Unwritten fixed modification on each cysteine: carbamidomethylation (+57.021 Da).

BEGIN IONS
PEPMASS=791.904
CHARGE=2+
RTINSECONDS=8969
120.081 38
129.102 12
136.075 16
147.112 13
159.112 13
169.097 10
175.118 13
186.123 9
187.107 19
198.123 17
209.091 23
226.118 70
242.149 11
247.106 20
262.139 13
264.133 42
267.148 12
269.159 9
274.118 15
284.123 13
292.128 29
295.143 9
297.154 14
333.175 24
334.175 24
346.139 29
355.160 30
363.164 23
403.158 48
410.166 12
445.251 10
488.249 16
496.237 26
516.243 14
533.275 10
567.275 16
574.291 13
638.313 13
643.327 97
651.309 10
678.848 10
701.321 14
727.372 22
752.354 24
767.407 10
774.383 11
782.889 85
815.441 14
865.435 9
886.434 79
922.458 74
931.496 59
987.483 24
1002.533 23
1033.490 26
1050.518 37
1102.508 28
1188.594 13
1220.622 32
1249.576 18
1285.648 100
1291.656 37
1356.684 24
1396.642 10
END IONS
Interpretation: QYAGLQGLNAAYADK, probable, 90%
Monoisotopic mass: 1581.7787 Da | Intensity explained: 42% | Backbone bonds with an ion: 12 of 14
Assigned peaks: 129.102 -> y1-H2O; 136.075 -> Y immonium; 147.112 -> y1; 242.149 -> int(LQ); 262.139 -> y2; 264.133 -> a2; 274.118 -> b2-H2O; 292.128 -> b2; 333.175 -> y3; 346.139 -> b3-NH3; 363.164 -> b3; 403.158 -> b4-NH3; 496.237 -> y4; 516.243 -> b5-NH3; 533.275 -> b5; 567.275 -> y5; 638.313 -> y6; 701.321 -> b7-NH3; 752.354 -> y7; 782.889 -> precursor-H2O^2+; 865.435 -> y8; 922.458 -> y9; 1033.490 -> y10-NH3; 1050.518 -> y10; 1220.622 -> y12; 1291.656 -> y13

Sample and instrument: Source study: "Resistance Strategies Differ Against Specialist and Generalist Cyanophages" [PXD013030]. Recorded for this sample: organism: Synechococcus; treatment: cyanophage infection. Digestion enzyme: trypsin. Instrument: Q Exactive, HCD.